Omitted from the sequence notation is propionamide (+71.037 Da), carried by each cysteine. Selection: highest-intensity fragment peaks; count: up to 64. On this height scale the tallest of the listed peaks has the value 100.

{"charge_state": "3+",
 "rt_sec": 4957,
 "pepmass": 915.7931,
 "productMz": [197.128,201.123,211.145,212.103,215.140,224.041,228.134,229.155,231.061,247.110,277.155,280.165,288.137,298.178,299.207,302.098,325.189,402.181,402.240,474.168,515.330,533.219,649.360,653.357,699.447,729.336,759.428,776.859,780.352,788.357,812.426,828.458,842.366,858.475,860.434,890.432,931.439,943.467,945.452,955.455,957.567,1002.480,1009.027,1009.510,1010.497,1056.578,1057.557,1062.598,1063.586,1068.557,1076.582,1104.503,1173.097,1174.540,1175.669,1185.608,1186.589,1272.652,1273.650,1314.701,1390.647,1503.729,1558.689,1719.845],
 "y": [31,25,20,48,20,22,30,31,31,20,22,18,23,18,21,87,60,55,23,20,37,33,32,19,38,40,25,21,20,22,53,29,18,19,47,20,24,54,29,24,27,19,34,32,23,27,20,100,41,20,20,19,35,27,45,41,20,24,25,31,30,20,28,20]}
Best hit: ICNMPVPSLPNM(+15.99)DAIFSEALLQVR, probability 90%
Elemental formula: C120H197N31O36S3; Theoretical neutral mass: 2744.3700 Da; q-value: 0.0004; Protein: Peroxisomal bifunctional enzyme (EHHADH, A0AAA9SND8); Location: 198-221; Organism: Bos taurus; Neutral mass: 2744.357 Da; Order not shown by the fragments: I1-C2, P5-V6, P7-L9, P10-A14, F16-E18, A19-L20, Q22-R24
Annotated peaks: 1062.60 [y9], 402.18 [b3], 860.43 [y15++], 1175.67 [y10], 729.34 [b6], 699.45 [y6], 515.33 [y4], 1009.03 [y18++], 533.22 [b4], 288.14 [b2], 402.24 [y3], 1719.85 [y15]

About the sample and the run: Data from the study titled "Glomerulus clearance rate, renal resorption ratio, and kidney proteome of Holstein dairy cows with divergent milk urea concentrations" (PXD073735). The sample comes from Bos taurus. Protease for the digest: trypsin. Acquired on Q Exactive HF.